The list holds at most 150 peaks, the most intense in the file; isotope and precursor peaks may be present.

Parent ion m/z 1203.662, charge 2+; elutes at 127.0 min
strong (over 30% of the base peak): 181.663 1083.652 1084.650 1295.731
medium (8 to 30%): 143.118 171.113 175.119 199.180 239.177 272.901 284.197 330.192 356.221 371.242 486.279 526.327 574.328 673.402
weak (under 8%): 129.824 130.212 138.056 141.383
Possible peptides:
1. AVLIELLDDEPDPVTLVAQLSR	90%
Mods: none; Formula: C107H180N26O36; Calculated mass: 2405.3054 Da; Matched intensity: 62%; Bond coverage: 8 of 21; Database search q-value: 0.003; Measured neutral mass: 2405.309 Da; Stretches of unproven order: A1-V2, I4-E5, L6-E10, P11-D12, P13-L16, A18-S21
Annotation:
a2 143.12
b2 171.11
y1 175.12
b3 284.20
b5 526.33
y5 574.33
y6 673.40
y10 1083.65
y10 isotope 1084.65
y12 1295.73

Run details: Biological source: Mycobacterium tuberculosis H37Rv. Protein digestion was performed with trypsin. The instrument in this experiment was Orbitrap Eclipse.